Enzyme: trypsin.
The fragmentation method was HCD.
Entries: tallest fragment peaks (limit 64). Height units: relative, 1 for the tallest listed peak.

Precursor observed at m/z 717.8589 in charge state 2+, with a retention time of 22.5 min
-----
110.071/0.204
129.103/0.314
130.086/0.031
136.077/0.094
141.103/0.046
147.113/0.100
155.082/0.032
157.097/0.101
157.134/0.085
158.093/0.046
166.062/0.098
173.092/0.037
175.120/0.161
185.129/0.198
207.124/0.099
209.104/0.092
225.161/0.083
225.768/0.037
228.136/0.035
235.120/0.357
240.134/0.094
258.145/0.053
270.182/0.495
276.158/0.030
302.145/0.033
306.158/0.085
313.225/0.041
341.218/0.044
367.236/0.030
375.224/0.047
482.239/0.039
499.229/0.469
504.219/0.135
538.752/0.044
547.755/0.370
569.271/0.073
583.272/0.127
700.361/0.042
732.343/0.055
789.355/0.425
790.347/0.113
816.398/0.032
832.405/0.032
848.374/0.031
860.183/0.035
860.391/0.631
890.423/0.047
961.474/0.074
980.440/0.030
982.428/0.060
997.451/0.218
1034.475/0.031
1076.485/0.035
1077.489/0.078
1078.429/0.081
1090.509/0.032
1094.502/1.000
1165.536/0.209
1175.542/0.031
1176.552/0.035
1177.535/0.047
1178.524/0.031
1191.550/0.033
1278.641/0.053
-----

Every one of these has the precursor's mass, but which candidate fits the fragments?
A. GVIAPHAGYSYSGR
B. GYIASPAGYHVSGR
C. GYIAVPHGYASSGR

It's A: GVIAPHAGYSYSGR. Number of matched b and y ions: 16 for A, 1 for B and 1 for C.

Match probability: 0.99
Ions assigned: 110.071 imm H, 129.103 a2, 136.077 imm Y, 157.097 b2, 157.134 int IA-CO, 158.093 y1-NH3, 175.120 y1, 185.129 int IA, 207.124 int PH-CO, 209.104 int HA, 235.120 int PH, 270.182 b3, 302.145 y3-NH3, 306.158 int APH, 313.225 a4, 341.218 b4, 482.239 y4, 499.229 y9²⁺, 538.752 y10-H2O²⁺, 547.755 y10²⁺, 569.271 y5, 583.272 y11²⁺, 732.343 y6, 789.355 y7, 860.391 y8, 997.451 y9, 1076.485 y10-H2O, 1077.489 y10-NH3, 1094.502 y10, 1165.536 y11, 1278.641 y12